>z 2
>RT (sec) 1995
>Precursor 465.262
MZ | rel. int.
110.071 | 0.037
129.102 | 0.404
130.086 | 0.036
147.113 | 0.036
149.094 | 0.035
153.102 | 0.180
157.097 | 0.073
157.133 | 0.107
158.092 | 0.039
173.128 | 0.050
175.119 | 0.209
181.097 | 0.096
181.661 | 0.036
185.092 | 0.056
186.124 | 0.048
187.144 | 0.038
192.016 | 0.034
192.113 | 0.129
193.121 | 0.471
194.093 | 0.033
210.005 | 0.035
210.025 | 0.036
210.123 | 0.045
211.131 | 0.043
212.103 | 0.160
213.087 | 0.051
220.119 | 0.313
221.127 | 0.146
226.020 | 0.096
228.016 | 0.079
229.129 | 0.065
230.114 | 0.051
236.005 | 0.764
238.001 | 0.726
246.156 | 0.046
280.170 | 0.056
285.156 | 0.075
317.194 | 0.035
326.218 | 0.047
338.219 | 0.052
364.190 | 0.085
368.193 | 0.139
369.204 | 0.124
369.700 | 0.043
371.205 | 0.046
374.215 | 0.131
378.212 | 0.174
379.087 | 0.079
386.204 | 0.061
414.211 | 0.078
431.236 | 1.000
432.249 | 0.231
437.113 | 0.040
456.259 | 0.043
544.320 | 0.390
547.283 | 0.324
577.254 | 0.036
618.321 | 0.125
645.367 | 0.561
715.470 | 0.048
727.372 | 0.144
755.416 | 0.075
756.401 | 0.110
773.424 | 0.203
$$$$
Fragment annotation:
175.12,y1
246.16,y2
317.19,y3
374.22,y4
431.24,y5
544.32,y6
645.37,y7
773.42,y8
157.10,b2
285.16,b3
386.20,b4
158.09,y1-NH3
229.13,y2-NH3
414.21,y5-NH3
756.40,y8-NH3
378.21,y8-H2O++
368.19,b4-H2O
129.10,a2
456.26,prec-H2O++
212.10,QT-H2O internal
230.11,QT internal
Assignment: GVQTIGGAAR
Posterior probability: 99%
Chemical formula: C38H68N14O13; Monoisotopic mass: 928.5090 Da; Explained intensity: 43%; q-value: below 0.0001; From protein: Propanal dehydrogenase (CoA-propanoylating) (hsaG, P9WQH3); Protein positions: 177-186

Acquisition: Source species: Mycobacterium tuberculosis H37Rv. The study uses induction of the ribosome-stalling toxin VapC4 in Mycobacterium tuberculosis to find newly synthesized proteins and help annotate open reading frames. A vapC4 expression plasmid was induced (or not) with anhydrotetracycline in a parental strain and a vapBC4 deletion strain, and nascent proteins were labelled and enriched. Digestion: trypsin. Recorded on Orbitrap Eclipse.